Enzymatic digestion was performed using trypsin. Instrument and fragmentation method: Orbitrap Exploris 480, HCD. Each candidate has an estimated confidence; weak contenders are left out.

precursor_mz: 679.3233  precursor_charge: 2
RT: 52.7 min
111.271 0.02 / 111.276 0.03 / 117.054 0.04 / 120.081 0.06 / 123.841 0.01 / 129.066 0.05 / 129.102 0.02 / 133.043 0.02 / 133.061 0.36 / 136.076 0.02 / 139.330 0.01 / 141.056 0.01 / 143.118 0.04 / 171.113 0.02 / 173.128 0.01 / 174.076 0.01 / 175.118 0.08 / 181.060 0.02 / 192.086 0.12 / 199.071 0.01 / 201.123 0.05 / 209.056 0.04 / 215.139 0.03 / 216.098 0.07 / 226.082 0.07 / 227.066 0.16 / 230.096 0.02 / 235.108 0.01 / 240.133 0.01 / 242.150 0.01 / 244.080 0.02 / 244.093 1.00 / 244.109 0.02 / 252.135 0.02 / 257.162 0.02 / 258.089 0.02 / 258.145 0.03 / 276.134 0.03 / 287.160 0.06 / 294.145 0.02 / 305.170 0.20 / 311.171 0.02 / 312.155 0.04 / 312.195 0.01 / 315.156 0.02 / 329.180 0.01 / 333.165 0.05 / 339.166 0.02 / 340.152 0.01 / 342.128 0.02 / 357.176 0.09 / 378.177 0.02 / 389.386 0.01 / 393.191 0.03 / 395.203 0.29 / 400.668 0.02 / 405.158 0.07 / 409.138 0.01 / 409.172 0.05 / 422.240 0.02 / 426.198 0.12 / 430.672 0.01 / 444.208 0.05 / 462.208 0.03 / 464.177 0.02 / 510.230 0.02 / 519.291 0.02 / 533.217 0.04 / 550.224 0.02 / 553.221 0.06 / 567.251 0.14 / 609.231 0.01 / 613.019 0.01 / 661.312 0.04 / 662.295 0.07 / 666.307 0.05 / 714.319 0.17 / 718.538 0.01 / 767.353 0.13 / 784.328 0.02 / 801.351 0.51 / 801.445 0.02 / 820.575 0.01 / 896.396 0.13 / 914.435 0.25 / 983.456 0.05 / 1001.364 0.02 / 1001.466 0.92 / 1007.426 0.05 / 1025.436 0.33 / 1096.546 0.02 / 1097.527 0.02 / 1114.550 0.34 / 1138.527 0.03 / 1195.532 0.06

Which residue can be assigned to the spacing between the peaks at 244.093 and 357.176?
A gap of 113.083 fits leucine or isoleucine (L/I), residue mass 113.084.

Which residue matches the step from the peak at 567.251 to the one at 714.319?
It works out to 147.068, which fits phenylalanine (F) (residue mass 147.068).

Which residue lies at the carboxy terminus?
Arginine, i.e. R.

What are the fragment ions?
- 175.118: y1
- 395.203: y3
- 510.230: y4
- 567.251: y5
- 714.319: y6
- 801.351: y7
- 914.435: y8
- 1001.466: y9
- 1114.550: y10
- 244.093: b2
- 357.176: b3
- 444.208: b4
- 378.177: y3-17
- 550.224: y5-17
- 784.328: y7-17
- 983.456: y9-18
- 1096.546: y10-18
- 1097.527: y10-17
- 226.082: b2-18
- 227.066: b2-17
- 339.166: b3-18
- 340.152: b3-17
- 426.198: b4-18
- 216.098: a2
- 329.180: a3
- 173.128: int IS-28
- 201.123: int IS
- 235.108: int SF
- 242.150: int QI
- 120.081: imm F
- 136.076: imm Y

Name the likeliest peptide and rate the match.
DQISLSFGDGYR [99%]

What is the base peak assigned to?
m/z 244.093 is b2: the first 2 residues (DQ), charge 1+.

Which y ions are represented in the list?
y1, y3, y4, y5, y6, y7, y8, y9 and y10.

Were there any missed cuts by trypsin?
The peptide contains none.

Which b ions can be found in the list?
b2, b3 and b4.